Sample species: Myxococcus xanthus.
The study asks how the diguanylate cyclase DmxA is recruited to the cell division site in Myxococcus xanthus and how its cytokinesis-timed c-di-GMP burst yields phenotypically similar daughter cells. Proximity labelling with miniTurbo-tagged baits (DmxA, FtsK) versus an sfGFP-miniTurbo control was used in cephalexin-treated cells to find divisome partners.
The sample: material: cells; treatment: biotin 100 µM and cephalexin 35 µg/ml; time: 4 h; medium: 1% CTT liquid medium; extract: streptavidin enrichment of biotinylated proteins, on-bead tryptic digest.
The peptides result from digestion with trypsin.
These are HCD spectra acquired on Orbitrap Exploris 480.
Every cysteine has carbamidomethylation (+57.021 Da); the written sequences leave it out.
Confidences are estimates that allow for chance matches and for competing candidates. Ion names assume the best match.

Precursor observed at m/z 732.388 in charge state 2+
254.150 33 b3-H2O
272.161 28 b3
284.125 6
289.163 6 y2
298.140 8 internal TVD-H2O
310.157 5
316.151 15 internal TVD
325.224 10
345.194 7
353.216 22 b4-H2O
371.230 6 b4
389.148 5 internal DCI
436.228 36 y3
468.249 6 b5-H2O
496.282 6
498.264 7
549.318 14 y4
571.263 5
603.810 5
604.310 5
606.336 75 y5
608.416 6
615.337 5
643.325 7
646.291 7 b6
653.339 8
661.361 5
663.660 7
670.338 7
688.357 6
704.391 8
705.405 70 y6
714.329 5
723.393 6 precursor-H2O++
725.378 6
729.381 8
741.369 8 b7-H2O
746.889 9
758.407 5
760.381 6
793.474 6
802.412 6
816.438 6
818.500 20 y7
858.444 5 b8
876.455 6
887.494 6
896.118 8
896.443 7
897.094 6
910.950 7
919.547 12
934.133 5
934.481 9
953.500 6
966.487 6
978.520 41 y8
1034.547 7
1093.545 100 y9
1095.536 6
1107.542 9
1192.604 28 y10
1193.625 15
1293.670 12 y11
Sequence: GLTVDCIVGIFNR, confident, 99%
Mods: only the fixed ones; Backbone bonds with an ion: 10 of 12; Observed mass: 1462.761 Da